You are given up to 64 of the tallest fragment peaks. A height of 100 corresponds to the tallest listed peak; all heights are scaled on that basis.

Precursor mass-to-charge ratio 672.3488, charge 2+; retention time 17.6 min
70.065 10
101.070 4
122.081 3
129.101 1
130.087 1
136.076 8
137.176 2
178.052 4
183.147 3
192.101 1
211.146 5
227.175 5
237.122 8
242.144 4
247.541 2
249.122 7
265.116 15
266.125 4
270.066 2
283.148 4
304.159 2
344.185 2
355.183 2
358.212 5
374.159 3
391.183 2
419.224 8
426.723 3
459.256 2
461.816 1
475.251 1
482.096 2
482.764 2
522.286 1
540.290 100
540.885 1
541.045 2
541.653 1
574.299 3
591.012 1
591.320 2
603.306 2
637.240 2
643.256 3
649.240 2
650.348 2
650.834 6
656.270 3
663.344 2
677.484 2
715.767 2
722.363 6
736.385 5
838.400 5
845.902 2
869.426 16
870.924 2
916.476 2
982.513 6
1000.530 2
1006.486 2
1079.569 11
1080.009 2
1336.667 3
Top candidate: YTPLFTTTGSQK - high, 90%
Formula: C61H94N14O20
Precursor mass error: +4.6 ppm
Order taken from the database: Y1-T2, G9-K12
Fragment assignments: 419.224 [y4], 722.363 [y7], 869.426 [y8], 982.513 [y9], 1079.569 [y10], 540.290 [y10++], 265.116 [b2], 475.251 [b4], 129.101 [y1-H2O], 130.087 [y1-NH3], 344.185 [y3-H2O], 603.306 [y6-H2O], 482.764 [y9-H2O++], 237.122 [a2], 663.344 [p-H2O++], 249.122 [FT internal], 358.212 [PLF internal], 459.256 [TPLF internal], 70.065 [immonium P], 101.070 [immonium Q], 136.076 [immonium Y]

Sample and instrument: Cleaved with trypsin. These are CID spectra.